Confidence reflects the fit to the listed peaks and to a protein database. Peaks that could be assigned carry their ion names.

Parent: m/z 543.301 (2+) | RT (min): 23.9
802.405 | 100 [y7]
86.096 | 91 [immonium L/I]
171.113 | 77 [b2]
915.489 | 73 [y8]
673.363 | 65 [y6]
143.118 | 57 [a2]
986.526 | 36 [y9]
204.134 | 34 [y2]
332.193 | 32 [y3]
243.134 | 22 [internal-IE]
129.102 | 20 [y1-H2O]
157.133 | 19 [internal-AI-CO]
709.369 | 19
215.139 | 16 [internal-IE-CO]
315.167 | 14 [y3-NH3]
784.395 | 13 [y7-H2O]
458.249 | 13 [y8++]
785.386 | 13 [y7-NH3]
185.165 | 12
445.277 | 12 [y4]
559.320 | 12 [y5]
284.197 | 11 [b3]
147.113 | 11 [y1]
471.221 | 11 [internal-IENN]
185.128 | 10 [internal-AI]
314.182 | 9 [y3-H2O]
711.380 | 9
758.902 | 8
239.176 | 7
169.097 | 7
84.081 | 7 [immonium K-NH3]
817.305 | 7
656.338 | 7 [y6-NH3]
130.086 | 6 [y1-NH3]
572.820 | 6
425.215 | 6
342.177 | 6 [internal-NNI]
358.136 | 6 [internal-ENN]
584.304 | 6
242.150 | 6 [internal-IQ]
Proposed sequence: VAIENNIQGK, firm, 99%
Bond coverage: 9 of 9
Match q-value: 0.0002

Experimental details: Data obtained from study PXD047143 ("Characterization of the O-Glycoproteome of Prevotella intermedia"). Source organism: Prevotella intermedia ATCC 25611 = DSM 20706. Sample details: strain: ATCC 25611. enzyme=trypsin. The peptides were measured on Orbitrap Fusion Lumos.